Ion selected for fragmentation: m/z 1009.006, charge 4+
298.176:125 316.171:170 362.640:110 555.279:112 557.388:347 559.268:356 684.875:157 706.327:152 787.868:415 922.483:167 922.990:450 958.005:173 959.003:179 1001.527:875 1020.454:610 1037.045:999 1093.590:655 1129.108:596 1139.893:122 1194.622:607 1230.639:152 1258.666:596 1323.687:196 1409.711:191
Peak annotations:
- int PVT, 298.176
- int MAL, 316.171
- int PVTAEG, 555.279
- y4, 557.388
- b4, 559.268
- y12++, 684.875
- b5, 706.327
- y16++, 922.483
- y17++, 958.005
- y18++, 1001.527
- b9, 1020.454
- y19++, 1037.045
- y20++, 1093.590
- y21++, 1129.108
- y22++, 1194.622
- y24++, 1258.666
Match: M[+57.0215]IAWFGGAEPVTAEGAMALASAYQAIGQNPQATDLIRR
Probability: 15%
Alternatives: [+57.0215]-MIAWFGGAEPVTAEGAMALASAYQAIGQNPQATDLIRR (confidence 10%); MIAWFGGAE[+57.0215]PVTAEGAMALASAYQAIGQNPQATDLIRR (confidence 5%)
Same sequence; the site is what is uncertain.
Neutral mass: 4031.995 Da

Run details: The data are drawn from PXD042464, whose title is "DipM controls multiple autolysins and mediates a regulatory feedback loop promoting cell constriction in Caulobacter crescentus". Organism of origin: Caulobacter vibrioides. enzyme=trypsin. Spectra were acquired by HCD fragmentation; the instrument was Q Exactive Plus.